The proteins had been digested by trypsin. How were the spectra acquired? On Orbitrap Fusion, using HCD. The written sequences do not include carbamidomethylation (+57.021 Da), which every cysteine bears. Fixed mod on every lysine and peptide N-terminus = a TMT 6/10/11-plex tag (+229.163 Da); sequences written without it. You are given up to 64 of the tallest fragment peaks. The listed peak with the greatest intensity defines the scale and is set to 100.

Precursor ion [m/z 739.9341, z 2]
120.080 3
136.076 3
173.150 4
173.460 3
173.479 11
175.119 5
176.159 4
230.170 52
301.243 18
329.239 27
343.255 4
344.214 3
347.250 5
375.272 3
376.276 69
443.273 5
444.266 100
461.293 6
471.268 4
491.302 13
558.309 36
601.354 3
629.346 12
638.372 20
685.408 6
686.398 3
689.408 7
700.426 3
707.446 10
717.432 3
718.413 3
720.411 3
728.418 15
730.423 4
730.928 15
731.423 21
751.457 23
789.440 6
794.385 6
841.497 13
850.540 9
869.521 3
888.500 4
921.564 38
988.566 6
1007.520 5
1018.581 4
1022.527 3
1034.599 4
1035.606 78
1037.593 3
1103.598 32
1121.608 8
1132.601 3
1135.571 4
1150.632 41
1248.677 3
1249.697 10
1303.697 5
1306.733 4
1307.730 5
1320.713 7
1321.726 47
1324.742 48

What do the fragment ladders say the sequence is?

The uncharged mass of the precursor at m/z 739.9341 (2+) is 1477.854 Da.

y ions read from the C-terminal end; the starting point is water plus a proton (19.018):
y1 376.276: +357.258 = K(+229.16)
y2 491.302: +115.026 = D
y3 638.372: +147.070 = F
y4 751.457: +113.085 = L/I
y6 921.564: +170.107 = a gap that could be A + V, or G + L/I
y7 1035.606: +114.042 = N
y8 1150.632: +115.026 = possibly D
From the last y ion up to MH+: 328.23 = V with the terminal +229.16

We read the b series from the N-terminus, starting from a proton (1.007):
b1 329.239: +328.232 = V with the terminal +229.16
b2 444.266: +115.027 = possibly D
b3 558.309: +114.043 = N
b4 629.346: +71.037 = A
b5 728.418: +99.072 = V
b6 841.497: +113.079 = L/I
b7 988.566: +147.069 = F
b8 1103.598: +115.032 = D
The gap from the last b ion to the whole peptide (MH+, less water) is 357.25, which corresponds to K(+229.16)

What the steps support is V[gap 115.027]NAVLFDK; they leave the rest open. Each L may be isoleucine.

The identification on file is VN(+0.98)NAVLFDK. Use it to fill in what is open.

Gap 115.027 -> N(+0.98) (115.027)
Calculated mass 1477.855 Da; observed 1477.854 Da.

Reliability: very likely, 95%
Peaks accounted for:
* 120.080 = immonium F
* 230.170 = cleaved tag
* 301.243 = a1
* 329.239 = b1
* 376.276 = y1
* 444.266 = b2
* 491.302 = y2
* 558.309 = b3
* 601.354 = a4
* 629.346 = b4
* 638.372 = y3
* 728.418 = b5
* 730.928 = p-H2O 2+
* 731.423 = p-NH3 2+
* 751.457 = y4
* 841.497 = b6
* 921.564 = y6
* 988.566 = b7
* 1018.581 = y7-NH3
* 1035.606 = y7
* 1103.598 = b8
* 1150.632 = y8